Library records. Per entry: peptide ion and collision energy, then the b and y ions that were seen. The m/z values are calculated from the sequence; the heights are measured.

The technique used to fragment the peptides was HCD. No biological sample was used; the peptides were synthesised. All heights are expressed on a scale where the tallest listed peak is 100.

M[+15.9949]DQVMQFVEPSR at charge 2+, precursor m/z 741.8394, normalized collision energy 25
993.482 [100.0] = y8
359.204 [85.0] = y3
488.246 [59.0] = y4
862.442 [55.0] = y7
391.128 [50.0] = b3
734.383 [49.0] = y6
490.197 [47.0] = b4
1092.551 [43.0] = y9
587.315 [24.0] = y5
263.070 [18.0] = b2
995.432 [18.0] = b8
1124.475 [18.0] = b9
1220.609 [13.0] = y10
896.364 [12.0] = b7
621.237 [10.0] = b5
749.296 [9.0] = b6
1335.636 [6.0] = y11
175.119 [3.0] = y1
610.808 [3.0] = y10++
668.322 [2.0] = y11++

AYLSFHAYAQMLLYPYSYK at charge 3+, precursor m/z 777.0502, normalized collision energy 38
657.324 [100.0] = y5
820.388 [44.0] = y6
235.108 [40.0] = b2
397.208 [39.0] = y3
1152.547 [38.0] = b10
790.388 [34.0] = b7
953.452 [25.0] = b8
719.351 [24.0] = b6
1024.489 [23.0] = b9
147.113 [22.0] = y1
933.472 [22.0] = y7
310.176 [18.0] = y2
560.271 [17.0] = y4
1283.588 [11.0] = b11
1046.556 [10.0] = y8
329.166 [3.0] = y5++
1177.596 [3.0] = y9
1396.672 [3.0] = b12

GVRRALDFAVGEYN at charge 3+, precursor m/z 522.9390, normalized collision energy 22
636.346 [100.0] = b12++
717.878 [54.0] = b13++
543.314 [24.0] = b10++
133.061 [17.0] = y1
571.825 [10.0] = b11++
296.124 [6.0] = y2
493.780 [5.0] = b9++
384.727 [2.0] = b7++

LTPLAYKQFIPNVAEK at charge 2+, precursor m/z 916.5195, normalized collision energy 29
809.454 [100.0] = y14++
657.357 [68.0] = y6
1045.568 [19.0] = y9
1173.663 [16.0] = y10
1336.726 [16.0] = y11
1175.682 [15.0] = b10
347.193 [13.0] = y3
917.509 [11.0] = y8
770.441 [10.0] = y7
859.977 [10.0] = y15++
1407.763 [10.0] = y12
1062.598 [8.0] = b9
496.313 [7.0] = b5
659.376 [7.0] = b6
147.113 [6.0] = y1
276.155 [6.0] = y2
215.139 [5.0] = b2
1617.900 [5.0] = y14
446.261 [4.0] = y4
704.385 [4.0] = y12++
915.530 [4.0] = b8
1685.926 [4.0] = b15
312.192 [3.0] = b3
425.276 [3.0] = b4
560.304 [3.0] = y5
668.867 [3.0] = y11++
1485.846 [3.0] = b13
1520.847 [3.0] = y13
587.335 [2.0] = y10++

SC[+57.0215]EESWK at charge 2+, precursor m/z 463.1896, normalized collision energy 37
147.113 [100.0] = y1
333.192 [89.0] = y2
420.224 [87.0] = y3
678.309 [63.0] = y5
549.267 [45.0] = y4
248.070 [43.0] = b2
838.340 [12.0] = y6
506.155 [11.0] = b4
377.113 [8.0] = b3
419.674 [6.0] = y6++

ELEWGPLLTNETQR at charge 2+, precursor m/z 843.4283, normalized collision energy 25
1128.601 [100.0] = y10
1071.579 [85.0] = y9
748.358 [68.0] = y6
657.844 [59.0] = y11++
372.177 [43.0] = b3
861.442 [31.0] = y7
536.293 [26.0] = y9++
615.277 [25.0] = b5
1314.680 [23.0] = y11
647.311 [17.0] = y5
243.134 [15.0] = b2
564.804 [15.0] = y10++
722.365 [14.0] = y12++
558.256 [11.0] = b4
938.498 [9.0] = b8
404.225 [8.0] = y3
825.414 [8.0] = b7
533.268 [6.0] = y4
175.119 [5.0] = y1
974.527 [4.0] = y8
1443.723 [4.0] = y12
303.178 [3.0] = y2
712.330 [2.0] = b6
778.907 [2.0] = y13++
1039.546 [2.0] = b9

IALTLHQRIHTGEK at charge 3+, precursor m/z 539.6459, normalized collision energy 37
660.363 [100.0] = y11++
752.423 [86.0] = y13++
716.905 [84.0] = y12++
185.128 [68.0] = b2
553.297 [68.0] = y9++
434.225 [56.0] = y4
1105.586 [42.0] = y9
333.177 [37.0] = y3
147.113 [35.0] = y1
609.839 [34.0] = y10++
968.527 [33.0] = y8
571.283 [21.0] = y5
1218.670 [9.0] = y10
484.767 [7.0] = y8++

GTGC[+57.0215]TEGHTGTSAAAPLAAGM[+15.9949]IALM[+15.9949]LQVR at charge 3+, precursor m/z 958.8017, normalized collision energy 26
959.571 [100.0] = y8
1359.559 [11.0] = b15
846.487 [7.0] = y7
758.423 [6.0] = y14++
1163.628 [6.0] = y10
775.449 [5.0] = y6
1234.665 [4.0] = y11
175.119 [3.0] = y1
274.187 [3.0] = y2
515.330 [3.0] = y4
662.365 [3.0] = y5
728.810 [3.0] = b16++
785.352 [3.0] = b17++
820.870 [3.0] = b18++
402.246 [2.0] = y3
644.765 [2.0] = b14++
856.389 [2.0] = b19++
958.417 [2.0] = b21++
1106.606 [2.0] = y9
1288.522 [2.0] = b14
1305.702 [2.0] = y12
1515.839 [2.0] = y14

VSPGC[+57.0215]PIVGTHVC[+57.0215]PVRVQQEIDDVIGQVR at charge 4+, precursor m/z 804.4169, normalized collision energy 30
905.485 [100.0] = y24+++
1006.023 [34.0] = y17++
977.836 [20.6] = y26+++
1010.187 [20.6] = y27+++
1203.121 [20.6] = y21++
926.008 [19.6] = y16++
1055.557 [16.5] = y18++
187.108 [13.4] = b2
835.439 [13.4] = y22+++
786.447 [11.3] = y7
671.420 [10.3] = y6
958.829 [10.3] = y25+++
459.267 [9.3] = y4
1252.656 [9.3] = y22++
572.352 [8.2] = y5
802.417 [8.2] = y21+++
1124.087 [8.2] = y19++
873.134 [7.2] = y23+++
901.474 [7.2] = y8
1357.724 [6.2] = y24++
749.727 [5.2] = y19+++
1014.558 [5.2] = y9
1174.611 [5.2] = y20++
175.119 [4.1] = y1
919.467 [4.1] = b25+++
972.501 [4.1] = b18++
501.213 [2.1] = b5
1204.614 [2.1] = b12
691.356 [1.0] = b19+++
783.409 [1.0] = y20+++
1039.197 [1.0] = y28+++